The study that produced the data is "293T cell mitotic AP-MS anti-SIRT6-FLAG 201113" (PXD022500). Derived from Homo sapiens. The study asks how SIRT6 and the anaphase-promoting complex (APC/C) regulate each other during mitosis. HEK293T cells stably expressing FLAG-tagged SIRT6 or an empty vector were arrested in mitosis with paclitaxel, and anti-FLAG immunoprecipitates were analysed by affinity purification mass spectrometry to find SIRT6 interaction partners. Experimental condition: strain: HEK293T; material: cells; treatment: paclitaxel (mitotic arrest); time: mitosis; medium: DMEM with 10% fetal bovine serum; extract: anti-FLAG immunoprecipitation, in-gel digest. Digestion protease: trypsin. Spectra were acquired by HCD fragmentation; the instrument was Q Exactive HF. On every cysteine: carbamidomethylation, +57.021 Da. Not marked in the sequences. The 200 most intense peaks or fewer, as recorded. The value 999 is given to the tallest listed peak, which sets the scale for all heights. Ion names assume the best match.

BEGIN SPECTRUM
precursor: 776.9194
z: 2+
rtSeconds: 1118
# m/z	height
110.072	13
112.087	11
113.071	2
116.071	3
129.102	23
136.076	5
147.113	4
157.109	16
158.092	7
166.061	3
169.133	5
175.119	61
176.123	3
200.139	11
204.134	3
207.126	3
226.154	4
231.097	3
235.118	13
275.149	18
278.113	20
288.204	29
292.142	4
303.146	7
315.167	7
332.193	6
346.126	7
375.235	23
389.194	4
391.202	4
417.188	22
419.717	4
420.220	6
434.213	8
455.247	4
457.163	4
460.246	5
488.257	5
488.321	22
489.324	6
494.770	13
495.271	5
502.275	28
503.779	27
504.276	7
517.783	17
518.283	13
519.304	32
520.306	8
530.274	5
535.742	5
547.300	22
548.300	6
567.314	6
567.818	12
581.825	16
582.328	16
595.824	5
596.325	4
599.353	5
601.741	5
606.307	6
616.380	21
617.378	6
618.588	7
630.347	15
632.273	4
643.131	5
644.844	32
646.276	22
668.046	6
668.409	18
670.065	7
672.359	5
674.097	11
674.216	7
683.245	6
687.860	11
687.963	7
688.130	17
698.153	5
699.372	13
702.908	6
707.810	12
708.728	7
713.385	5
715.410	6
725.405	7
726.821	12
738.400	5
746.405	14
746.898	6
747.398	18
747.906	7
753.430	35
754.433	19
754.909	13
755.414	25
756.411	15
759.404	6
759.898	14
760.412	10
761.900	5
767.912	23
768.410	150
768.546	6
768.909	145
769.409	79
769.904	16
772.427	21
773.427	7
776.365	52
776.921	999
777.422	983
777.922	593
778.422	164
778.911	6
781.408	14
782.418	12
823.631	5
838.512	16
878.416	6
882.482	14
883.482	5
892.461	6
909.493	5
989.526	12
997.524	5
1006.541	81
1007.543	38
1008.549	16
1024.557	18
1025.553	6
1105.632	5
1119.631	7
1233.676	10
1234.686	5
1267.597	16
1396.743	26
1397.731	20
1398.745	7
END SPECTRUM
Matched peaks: 175.119 (y(1) +R), 420.220 (y(4) +GST), 715.410 (y(7) +PVV), 772.427 (y(8) +G), 909.493 (y(9) +H), 455.247 (y(9)(2+)), 1006.541 (y(10) +P), 503.779 (y(10)(2+)), 1119.631 (y(11) +I), 1233.676 (y(12) +N), 1396.743 (y(13) +Y), 434.213 (b(3) +RYN), 547.300 (b(4) +I), 781.408 (b(6) +PH), 419.717 (b(7)(2+) +G), 517.783 (b(9)(2+) +PV), 567.314 (b(10)(2+) +V), 595.824 (b(11)(2+) +G), 157.109 (y(1)-H2O), 158.092 (y(1)-NH3), 755.414 (y(8)-NH3), 892.461 (y(9)-NH3), 989.526 (y(10)-NH3), 494.770 (y(10)-H2O(2+)), 303.146 (b(2)-NH3), 417.188 (b(3)-NH3), 530.274 (b(4)-NH3), 630.347 (b(12)-H2O(2+)), 519.304 (a(4)), 767.912 (p-H2O(2+)), 768.410 (p-NH3(2+)), 776.921 (p(2+)), 207.126 (int(PH-CO)), 235.118 (int(PH)), 278.113 (int(YN)), 292.142 (int(PHG)), 389.194 (int(PHGP)), 110.072 (immonium H), 112.087 (immonium R-NH3), 136.076 (immonium Y), 176.123 (y(1) iso1), 495.271 (y(10)-H2O(2+) iso1), 518.283 (b(9)(2+) iso1), 520.306 (a(4) iso1), 548.300 (b(4) iso1), 596.325 (b(11)(2+) iso1), 756.411 (y(8)-NH3 iso1), 768.909 (p-NH3(2+) iso1), 769.409 (p-NH3(2+) iso2), 769.904 (p-NH3(2+) iso3), 773.427 (y(8) iso1), 777.422 (p(2+) iso1), 777.922 (p(2+) iso2), 778.422 (p(2+) iso3), 782.418 (b(6) iso1), 1007.543 (y(10) iso1), 1008.549 (y(10) iso2), 1234.686 (y(12) iso1)
Hits:
#1 RYNIPHGPVVGSTR: 99%
Formula: C68H109N23O19
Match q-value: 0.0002
Order taken from the database: P8-V9, S12-T13